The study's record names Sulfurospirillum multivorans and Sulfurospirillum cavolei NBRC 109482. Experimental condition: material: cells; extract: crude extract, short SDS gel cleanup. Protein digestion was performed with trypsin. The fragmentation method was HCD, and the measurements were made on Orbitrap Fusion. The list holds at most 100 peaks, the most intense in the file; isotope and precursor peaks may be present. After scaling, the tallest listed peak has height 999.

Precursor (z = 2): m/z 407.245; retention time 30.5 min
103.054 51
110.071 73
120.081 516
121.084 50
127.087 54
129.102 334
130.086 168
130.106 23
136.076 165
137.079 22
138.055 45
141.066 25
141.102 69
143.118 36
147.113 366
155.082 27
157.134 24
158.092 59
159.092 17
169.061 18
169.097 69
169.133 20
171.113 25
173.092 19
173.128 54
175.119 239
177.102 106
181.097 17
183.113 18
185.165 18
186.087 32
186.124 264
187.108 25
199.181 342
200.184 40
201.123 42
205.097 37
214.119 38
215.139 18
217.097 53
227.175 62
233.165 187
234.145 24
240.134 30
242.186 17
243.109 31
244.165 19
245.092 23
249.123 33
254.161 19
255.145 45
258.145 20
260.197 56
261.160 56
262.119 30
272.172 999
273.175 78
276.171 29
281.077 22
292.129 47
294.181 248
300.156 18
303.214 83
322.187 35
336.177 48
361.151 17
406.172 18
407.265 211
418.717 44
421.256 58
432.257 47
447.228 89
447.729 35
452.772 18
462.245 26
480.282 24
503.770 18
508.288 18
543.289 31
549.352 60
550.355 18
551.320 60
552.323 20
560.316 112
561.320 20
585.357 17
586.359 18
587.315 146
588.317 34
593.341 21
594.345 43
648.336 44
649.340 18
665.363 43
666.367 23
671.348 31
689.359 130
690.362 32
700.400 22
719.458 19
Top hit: LITVDPR
ID confidence: 0.95
Modified residues: none | Molecular formula: C36H64N10O11 | Calculated mass: 812.4756 Da | Cleavages seen: 4 of 6 | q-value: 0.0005 | From protein: Polysulfide reductase / sulfide dehydrogenase, chain A (SMUL_3282, A0AA86ARK3) | Residues: 236-242 | Residues whose order the peaks leave open: T3-D5
Identified fragments: 175.119 [y1] | 272.172 [y2] | 587.315 [y5] | 700.400 [y6] | 227.175 [b2] | 158.092 [y1-NH3] | 254.161 [y2-H2O] | 255.145 [y2-NH3] | 199.181 [a2] | 200.184 [a2 iso1] | 273.175 [y2 iso1] | 588.317 [y5 iso1]